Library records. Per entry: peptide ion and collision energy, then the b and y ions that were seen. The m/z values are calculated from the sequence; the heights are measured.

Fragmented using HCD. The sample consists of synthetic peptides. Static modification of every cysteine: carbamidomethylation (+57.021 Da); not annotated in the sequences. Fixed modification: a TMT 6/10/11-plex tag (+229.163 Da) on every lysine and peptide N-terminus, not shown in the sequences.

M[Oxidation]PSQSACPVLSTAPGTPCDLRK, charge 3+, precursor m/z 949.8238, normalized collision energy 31
323.234 410 y3++
376.276 90 y1
377.206 320 b1
380.748 20 y4++
509.289 100 y6++
532.377 10 y2
559.813 20 y7++
561.290 20 b3
636.850 519 y9++
645.461 160 y3
672.369 140 y10++
689.349 80 b4
722.893 90 y11++
766.409 140 y12++
776.381 50 b5
822.951 80 y13++
847.418 250 b6
872.485 20 y14++
921.011 170 y15++
1001.027 50 y16++
1007.449 589 b7
1017.571 200 y6
1036.545 40 y17++
1080.061 40 y18++
1118.619 40 y7
1144.090 30 y19++
1175.640 70 y8
1203.570 110 b9
1236.133 270 y21++
1272.693 999 y9
1316.654 70 b10
1343.730 180 y10
1444.778 100 y11
1531.810 160 y12
1575.771 50 b13
1644.894 70 y13
1841.015 30 y15

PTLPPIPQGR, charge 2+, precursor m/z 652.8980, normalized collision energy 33
175.119 120 y1
232.140 30 y2
382.724 30 y7++
428.271 340 b2
457.252 160 y4
541.355 749 b3
638.407 50 b4
667.389 90 y6
764.441 999 y7
848.544 270 b6
877.525 80 y8
978.573 60 y9
1130.677 50 b9

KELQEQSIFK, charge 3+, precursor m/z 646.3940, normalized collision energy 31
294.218 50 b1++
358.739 330 b2++
376.276 320 y1
415.281 250 b3++
426.263 20 y5++
479.310 539 b4++
523.344 989 y2
543.832 799 b5++
587.428 30 b1
607.861 999 b6++
636.428 350 y3
651.377 929 b7++
707.919 549 b8++
716.471 60 b2
723.460 649 y4
781.453 190 b9++
829.555 70 b3
851.519 290 y5
957.613 100 b4
980.561 250 y6
1086.656 90 b5
1108.620 110 y7
1214.714 50 b6
1221.704 90 y8
1301.747 40 b7
1350.747 30 y9
1414.831 20 b8

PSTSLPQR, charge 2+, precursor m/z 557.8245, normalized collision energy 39
175.119 922 y1
400.230 307 y3
414.255 77 b2
515.303 154 b3
600.346 154 y5
602.335 768 b4
701.394 77 y6
715.419 999 b5
788.426 154 y7
940.530 230 b7

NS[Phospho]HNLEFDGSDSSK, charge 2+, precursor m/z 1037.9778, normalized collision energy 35
344.213 480 b1
376.276 480 y1
463.308 180 y2
511.211 50 b2
665.367 140 y4
752.399 90 y5
762.313 60 b4
809.420 999 y6
924.447 340 y7
1071.516 320 y8
1200.558 200 y9
1313.642 120 y10
1427.685 250 y11
1564.744 100 y12

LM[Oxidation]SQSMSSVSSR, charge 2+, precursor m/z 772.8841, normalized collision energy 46
175.119 999 y1
262.151 200 y2
343.254 729 b1
349.183 180 y3
448.251 170 y4
490.290 80 b2
535.283 250 y5
577.322 40 b3
622.315 170 y6
753.356 150 y7
792.412 110 b5
840.388 130 y8
968.447 220 y9
1055.479 200 y10
1370.649 20 b11

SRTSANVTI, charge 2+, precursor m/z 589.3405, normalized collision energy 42
132.102 100 y1
233.150 200 y2
317.202 70 b1
331.195 30 b4++
366.714 50 b5++
423.735 999 b6++
473.269 180 b7++
523.793 130 b8++
661.383 20 b4
732.420 50 b5
846.463 460 b6
945.531 50 b7

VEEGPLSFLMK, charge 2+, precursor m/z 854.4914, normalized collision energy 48
329.239 989 b1
376.276 739 y1
458.281 999 b2
507.316 529 y2
587.324 579 b3
620.400 270 y3
644.345 629 b4
741.398 150 b5
767.469 140 y4
854.482 380 b6
941.514 160 b7
1088.583 80 b8

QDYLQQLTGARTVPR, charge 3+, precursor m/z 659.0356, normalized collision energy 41
175.119 470 y1
186.124 10 y3++
272.172 330 y2
314.698 10 y5++
350.217 10 y6++
358.229 210 b1
371.240 90 y3
378.727 50 y7++
429.251 40 y8++
472.288 160 y4
473.256 999 b2
485.793 40 y9++
549.823 30 y10++
613.852 30 y11++
636.319 919 b3
670.394 50 y12++
749.403 500 b4
751.926 270 y13++
756.448 30 y7
802.933 30 b12++
809.439 70 y14++
852.468 20 b13++
857.495 50 y8
877.462 250 b5
900.994 60 b14++
970.579 30 y9
1005.520 100 b6
1098.638 30 y10
1347.711 20 b10

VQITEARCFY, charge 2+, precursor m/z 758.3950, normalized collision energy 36
182.081 90 y1
329.150 130 y2
329.239 829 b1
457.297 959 b2
489.180 110 y3
514.309 420 b7++
570.381 500 b3
594.324 130 b8++
645.281 100 y4
667.858 90 b9++
671.429 490 b4
716.318 999 y5
800.472 859 b5
845.361 150 y6
871.509 350 b6
946.409 380 y7
1027.610 40 b7
1059.493 340 y8
1187.551 759 y9

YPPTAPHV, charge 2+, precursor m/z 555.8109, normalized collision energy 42
255.145 549 y2
352.198 320 y3
393.234 999 b1
423.235 20 y4
490.286 170 b2
524.283 10 y5
621.336 20 y6
688.387 400 b4
718.388 110 y7
759.424 529 b5

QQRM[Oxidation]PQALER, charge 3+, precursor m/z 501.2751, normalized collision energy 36
175.119 999 y1
304.162 60 y2
321.698 529 b3++
357.201 210 y6++
358.229 310 b1
395.216 80 b4++
417.246 110 y3
486.287 200 b2
488.283 330 y4
507.771 60 b6++
508.769 20 y8++
543.290 150 b7++
599.832 80 b8++
616.341 160 y5
664.353 110 b9++
713.394 789 y6
860.429 30 y7